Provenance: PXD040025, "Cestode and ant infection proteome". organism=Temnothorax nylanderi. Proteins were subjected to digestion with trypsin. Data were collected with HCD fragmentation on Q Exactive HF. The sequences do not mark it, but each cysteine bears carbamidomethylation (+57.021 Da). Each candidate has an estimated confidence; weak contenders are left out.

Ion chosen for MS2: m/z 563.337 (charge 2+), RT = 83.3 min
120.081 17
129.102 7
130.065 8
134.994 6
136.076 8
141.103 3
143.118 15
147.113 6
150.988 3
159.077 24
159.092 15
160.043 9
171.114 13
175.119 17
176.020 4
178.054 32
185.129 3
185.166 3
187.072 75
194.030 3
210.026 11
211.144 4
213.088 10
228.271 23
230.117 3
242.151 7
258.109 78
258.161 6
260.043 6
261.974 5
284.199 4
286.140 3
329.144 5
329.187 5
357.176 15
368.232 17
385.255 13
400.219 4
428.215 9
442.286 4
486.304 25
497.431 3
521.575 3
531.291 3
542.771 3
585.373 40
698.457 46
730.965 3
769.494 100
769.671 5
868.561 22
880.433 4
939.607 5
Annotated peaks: 175.119 = y1+, 385.255 = y3+, 486.304 = y4+, 585.373 = y5+, 698.457 = y6+, 769.494 = y7+, 868.561 = y8+, 939.607 = y9+, 187.072 = b2+, 258.109 = b3+, 357.176 = b4+, 428.215 = b5+, 368.232 = y3-NH3+, 159.077 = a2+, 400.219 = a5+, 143.118 = internal AV-CO, 171.114 = internal AV, 185.129 = internal AL, 211.144 = internal PL, 242.151 = internal AAV, 284.199 = internal VAL
Sequence: DAAVALVTPLR
P(correct): 99%
Calculated mass: 1124.6554 Da | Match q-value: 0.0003 | Precursor neutral mass: 1124.659 Da | Order not fixed by the main ion series: D1-A2, P9-L10